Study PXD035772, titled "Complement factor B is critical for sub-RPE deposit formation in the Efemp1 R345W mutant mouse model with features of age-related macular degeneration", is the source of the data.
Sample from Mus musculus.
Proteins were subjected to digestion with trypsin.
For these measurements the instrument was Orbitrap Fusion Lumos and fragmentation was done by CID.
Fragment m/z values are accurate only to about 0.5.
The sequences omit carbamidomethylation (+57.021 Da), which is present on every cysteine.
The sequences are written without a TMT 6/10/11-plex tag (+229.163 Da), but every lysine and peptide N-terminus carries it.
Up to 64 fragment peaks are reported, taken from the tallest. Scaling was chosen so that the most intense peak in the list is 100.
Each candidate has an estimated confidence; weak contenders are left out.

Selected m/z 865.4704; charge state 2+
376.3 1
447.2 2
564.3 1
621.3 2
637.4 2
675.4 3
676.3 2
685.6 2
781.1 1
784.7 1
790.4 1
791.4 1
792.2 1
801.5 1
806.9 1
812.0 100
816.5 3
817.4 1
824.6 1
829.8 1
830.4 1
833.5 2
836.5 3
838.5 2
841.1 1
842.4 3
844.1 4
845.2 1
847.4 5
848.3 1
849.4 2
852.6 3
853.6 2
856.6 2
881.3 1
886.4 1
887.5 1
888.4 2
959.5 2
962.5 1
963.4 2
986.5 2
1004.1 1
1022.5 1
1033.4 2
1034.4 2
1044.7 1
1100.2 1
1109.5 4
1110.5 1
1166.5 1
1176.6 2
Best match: MYFLPDRSDK
Reliability: doubtful, 35%
Precursor neutral mass: 1728.926 Da
Assignments:
376.3 1 ?
447.2 2 ?
564.3 1 ?
621.3 2 ?
637.4 2 ?
675.4 3 ?
676.3 2 ?
685.6 2 ?
781.1 1 ?
784.7 1 ?
790.4 1 ?
791.4 1 ?
792.2 1 ?
801.5 1 ?
806.9 1 ?
812.0 100 ?
816.5 3 ?
817.4 1 ?
824.6 1 ?
829.8 1 ?
830.4 1 ?
833.5 2 ?
836.5 3 ?
838.5 2 ?
841.1 1 ?
842.4 3 ?
844.1 4 ?
845.2 1 ?
847.4 5 ?
848.3 1 ?
849.4 2 y_5
852.6 3 ?
853.6 2 ?
856.6 2 prec-18^2
881.3 1 ?
886.4 1 ?
887.5 1 ?
888.4 2 ?
959.5 2 ?
962.5 1 ?
963.4 2 ?
986.5 2 ?
1004.1 1 ?
1022.5 1 ?
1033.4 2 ?
1034.4 2 ?
1044.7 1 ?
1100.2 1 ?
1109.5 4 ?
1110.5 1 ?
1166.5 1 ?
1176.6 2 ?